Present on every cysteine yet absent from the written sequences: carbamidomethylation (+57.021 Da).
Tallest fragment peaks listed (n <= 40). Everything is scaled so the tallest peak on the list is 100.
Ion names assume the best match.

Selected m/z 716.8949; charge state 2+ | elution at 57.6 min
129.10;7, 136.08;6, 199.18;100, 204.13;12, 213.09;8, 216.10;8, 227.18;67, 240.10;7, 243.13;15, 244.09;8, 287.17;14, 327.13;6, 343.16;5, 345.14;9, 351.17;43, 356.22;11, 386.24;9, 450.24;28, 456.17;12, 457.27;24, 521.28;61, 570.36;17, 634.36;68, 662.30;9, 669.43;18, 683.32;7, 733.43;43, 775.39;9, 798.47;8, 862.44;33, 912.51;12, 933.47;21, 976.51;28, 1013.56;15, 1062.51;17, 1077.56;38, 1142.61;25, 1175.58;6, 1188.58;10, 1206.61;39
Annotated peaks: 204.13 y2 +GK, 351.17 y3 +M[Oxidation], 450.24 y4 +V, 521.28 y5 +A, 634.36 y6 +I, 733.43 y7 +V, 976.51 y9 +NE, 1077.56 y10 +T, 1206.61 y11 +E, 227.18 b2 +LL, 356.22 b3 +E, 912.51 b8, 129.10 y1-H2O, 287.17 y3-CH4SO, 386.24 y4-CH4SO, 457.27 y5-CH4SO, 570.36 y6-CH4SO, 669.43 y7-CH4SO, 798.47 y8-CH4SO, 1013.56 y10-CH4SO, 1142.61 y11-CH4SO, 683.32 b6-NH3, 199.18 a2, 216.10 int. TN, 243.13 int. LE, 244.09 int. NE, 327.13 int. ETN-H2O, 343.16 int. NEV, 345.14 int. ETN
Putative peptide: LLETNEVIAVM[Oxidation]GK (90%)
Mass error: +7.6 ppm; Matched intensity: 84%; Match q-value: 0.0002; Protein match: Dynein heavy chain at 16F (Dhc16F, Q9VWZ3); Neutral mass: 1431.775 Da; Residues whose order the peaks leave open: N5-E6, G12-K13

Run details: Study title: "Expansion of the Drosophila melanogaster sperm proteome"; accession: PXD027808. The specimen is from Drosophila melanogaster. Experimental condition: strain: w1118; material: sperm from seminal vesicles; time: 7 days old; medium: cornmeal medium. Protease: trypsin. Source instrument: Q Exactive.